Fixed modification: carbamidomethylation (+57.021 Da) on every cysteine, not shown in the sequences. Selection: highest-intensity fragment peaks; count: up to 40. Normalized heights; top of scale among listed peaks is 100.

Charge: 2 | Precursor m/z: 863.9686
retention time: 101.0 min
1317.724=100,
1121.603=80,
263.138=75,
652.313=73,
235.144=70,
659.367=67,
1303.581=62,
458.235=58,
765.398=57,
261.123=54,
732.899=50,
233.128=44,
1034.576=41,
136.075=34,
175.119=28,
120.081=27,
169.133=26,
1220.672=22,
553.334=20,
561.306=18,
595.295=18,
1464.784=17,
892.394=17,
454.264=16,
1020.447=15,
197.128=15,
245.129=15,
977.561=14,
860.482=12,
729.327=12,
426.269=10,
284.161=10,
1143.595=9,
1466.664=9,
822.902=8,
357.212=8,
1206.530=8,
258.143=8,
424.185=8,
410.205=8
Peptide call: YVFPVSGLVIGHPADR, 0.99
Formula: C81H123N21O21
Matched intensity: 77%
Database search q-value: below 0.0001
From protein: NADPH-FMN oxidoreductase (Nitroreductase) (BATR1942_20640, A0ABM5M4F0)
Location: 154-169
Taxon: Bacillus atrophaeus
Stretches of unproven order: Y1-V2, G7-V9, P13-D15
What each peak is:
1317.724=100 [y13],
1121.603=80 [y11],
263.138=75 [b2],
652.313=73 [y6],
235.144=70 [a2],
659.367=67 [y13++],
1303.581=62 [?],
458.235=58 [y4],
765.398=57 [y7],
261.123=54 [?],
732.899=50 [y14++],
233.128=44 [?],
1034.576=41 [y10],
136.075=34 [imm. Y],
175.119=28 [y1],
120.081=27 [imm. F],
169.133=26 [int PV-CO],
1220.672=22 [y12],
553.334=20 [int PVSGLV],
561.306=18 [y11++],
595.295=18 [y5],
1464.784=17 [y14],
892.394=17 [?],
454.264=16 [int PVSGL],
1020.447=15 [?],
197.128=15 [int PV],
245.129=15 [b2-H2O],
977.561=14 [?],
860.482=12 [?],
729.327=12 [?],
426.269=10 [?],
284.161=10 [int PVS],
1143.595=9 [?],
1466.664=9 [?],
822.902=8 [?],
357.212=8 [int VSGL],
1206.530=8 [?],
258.143=8 [int SGL],
424.185=8 [?],
410.205=8 [b3]

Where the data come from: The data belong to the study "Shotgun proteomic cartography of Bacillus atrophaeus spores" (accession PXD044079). Sample from Bacillus atrophaeus ATCC 9372. Spore proteins briefly migrated on SDS-PAGE, excised as a single band, trypsin digested, and analysed by LC-MS/MS on a Q Exactive HF. Sample details: strain: ATCC 9372; material: spores; extract: SDS-PAGE single band, trypsin digest. Proteolysis: trypsin. The spectra were recorded on Q Exactive HF.